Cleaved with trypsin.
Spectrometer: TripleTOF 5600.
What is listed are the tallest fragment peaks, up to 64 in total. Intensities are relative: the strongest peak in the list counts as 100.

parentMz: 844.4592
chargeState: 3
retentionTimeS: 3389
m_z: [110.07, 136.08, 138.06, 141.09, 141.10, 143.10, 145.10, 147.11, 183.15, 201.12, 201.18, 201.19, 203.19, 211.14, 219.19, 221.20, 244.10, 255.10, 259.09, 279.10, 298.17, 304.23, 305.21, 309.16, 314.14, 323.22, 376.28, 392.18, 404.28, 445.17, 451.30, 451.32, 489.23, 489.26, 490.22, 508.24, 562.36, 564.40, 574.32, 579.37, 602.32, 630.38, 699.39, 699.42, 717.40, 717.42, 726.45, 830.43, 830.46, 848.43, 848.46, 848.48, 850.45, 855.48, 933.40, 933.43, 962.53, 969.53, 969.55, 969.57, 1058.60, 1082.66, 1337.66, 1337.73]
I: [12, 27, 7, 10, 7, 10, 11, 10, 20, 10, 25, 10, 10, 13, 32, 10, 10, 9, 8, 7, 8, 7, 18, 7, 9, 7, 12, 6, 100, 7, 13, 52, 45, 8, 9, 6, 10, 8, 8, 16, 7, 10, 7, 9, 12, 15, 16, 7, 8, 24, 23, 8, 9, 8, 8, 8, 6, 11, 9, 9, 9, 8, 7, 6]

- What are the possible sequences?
  (itraq8)-VPESMPLYDILNEFQK(itraq8)
Confidence: near certain

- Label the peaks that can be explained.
  * 136.08 = imm Y
* 314.14 = int(PES)
* 376.28 = a1
* 392.18 = int(LYD)
* 404.28 = b1
* 451.32 = y1
* 489.23 = int(PLYD)
* 562.36 = y2-NH3
* 579.37 = y2
* 602.32 = int(PLYDI)
* 630.38 = b3
* 699.39 = b4-H2O
* 717.40 = b4
* 726.45 = y3
* 830.43 = b5-H2O
* 848.46 = b5
* 855.48 = y4
* 969.53 = y5
* 1058.60 = b7

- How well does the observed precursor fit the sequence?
  Against the calculated m/z of 844.4607, the error is -1.8 ppm.

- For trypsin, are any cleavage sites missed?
  The peptide contains none.

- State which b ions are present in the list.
  b1, b3, b4, b5 and b7.